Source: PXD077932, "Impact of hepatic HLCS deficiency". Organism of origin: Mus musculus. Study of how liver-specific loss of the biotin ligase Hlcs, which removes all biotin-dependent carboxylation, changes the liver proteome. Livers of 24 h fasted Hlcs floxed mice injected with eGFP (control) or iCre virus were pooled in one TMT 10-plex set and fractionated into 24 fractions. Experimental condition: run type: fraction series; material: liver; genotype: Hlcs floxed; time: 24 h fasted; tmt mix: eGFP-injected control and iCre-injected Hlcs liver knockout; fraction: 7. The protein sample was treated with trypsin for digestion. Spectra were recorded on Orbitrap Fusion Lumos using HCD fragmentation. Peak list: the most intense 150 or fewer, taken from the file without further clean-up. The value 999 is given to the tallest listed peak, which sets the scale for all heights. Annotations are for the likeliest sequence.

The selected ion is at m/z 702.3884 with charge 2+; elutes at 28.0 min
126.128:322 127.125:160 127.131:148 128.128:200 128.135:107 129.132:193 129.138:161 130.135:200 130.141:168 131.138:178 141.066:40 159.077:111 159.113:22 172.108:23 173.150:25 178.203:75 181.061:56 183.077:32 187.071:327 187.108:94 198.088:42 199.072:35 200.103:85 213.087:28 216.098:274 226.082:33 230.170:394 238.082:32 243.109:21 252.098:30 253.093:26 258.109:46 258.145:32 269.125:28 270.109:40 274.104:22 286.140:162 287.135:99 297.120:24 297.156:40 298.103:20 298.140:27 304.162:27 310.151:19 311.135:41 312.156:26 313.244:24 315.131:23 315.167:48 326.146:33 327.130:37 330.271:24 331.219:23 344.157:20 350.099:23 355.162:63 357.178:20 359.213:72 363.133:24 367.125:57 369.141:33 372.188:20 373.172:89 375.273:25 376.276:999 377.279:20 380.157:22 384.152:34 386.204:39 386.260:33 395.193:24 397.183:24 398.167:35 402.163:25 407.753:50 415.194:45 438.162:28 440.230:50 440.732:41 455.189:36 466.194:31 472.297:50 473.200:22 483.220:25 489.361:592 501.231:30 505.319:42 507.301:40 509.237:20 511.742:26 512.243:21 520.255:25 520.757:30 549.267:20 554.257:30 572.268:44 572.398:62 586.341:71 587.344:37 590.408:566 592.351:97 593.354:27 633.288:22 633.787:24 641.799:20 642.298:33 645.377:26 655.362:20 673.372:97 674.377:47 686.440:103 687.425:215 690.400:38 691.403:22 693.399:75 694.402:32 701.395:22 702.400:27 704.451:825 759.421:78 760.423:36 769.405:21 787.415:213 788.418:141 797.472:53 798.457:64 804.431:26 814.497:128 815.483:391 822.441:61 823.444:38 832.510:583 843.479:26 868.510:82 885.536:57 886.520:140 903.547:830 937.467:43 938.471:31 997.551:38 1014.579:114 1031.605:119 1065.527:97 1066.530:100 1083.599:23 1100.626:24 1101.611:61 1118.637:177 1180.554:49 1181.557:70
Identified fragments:
y1: 376.28
y2: 489.36
y3: 590.41
y4: 704.45
y5: 832.51
y6: 903.55
y7: 1031.61
y8: 1118.64
b2: 187.07
b3: 286.14
b4: 373.17
b5: 501.23
b6: 572.27
y3-H2O: 572.40
y4-H2O: 686.44
y4-NH3: 687.43
y5-H2O: 814.50
y5-NH3: 815.48
y5-H2O++: 407.75
y6-H2O: 885.54
y6-NH3: 886.52
y7-NH3: 1014.58
y7-H2O++: 507.30
y8-H2O: 1100.63
y8-NH3: 1101.61
b4-H2O: 355.16
b5-H2O: 483.22
b6-H2O: 554.26
a2: 159.08
a3: 258.15
int VS-CO: 159.11
int QA-CO: 172.11
int VS: 187.11
int SQ-H2O: 198.09
int QA: 200.10
int SQ: 216.10
int QN: 243.11
int SQA-H2O: 269.13
int SQA: 287.14
int VSQ-H2O: 297.16
int VSQ: 315.17
int QNT-H2O: 326.15
int QNT: 344.16
int VSQA: 386.20
int SQAQ: 415.19
cleaved tag: 230.17
tag reporter: 126.13
tag reporter: 127.13
tag reporter: 127.13
tag reporter: 128.13
tag reporter: 128.14
tag reporter: 129.13
tag reporter: 129.14
tag reporter: 130.14
tag reporter: 130.14
tag reporter: 131.14
y1 isotope: 377.28
Proposed sequence: GEVSQAQNTLK(+229.16) - high
Modifications: a TMT 6/10/11-plex tag on K11
Elemental formula: C56[13C]4H103N16[15N]O21
Calculated mass: 1402.7619 Da
Share of listed intensity explained: 73%
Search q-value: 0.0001
Species: Mus musculus
Neutral mass: 1402.762 Da
Order taken from the database: G1-E2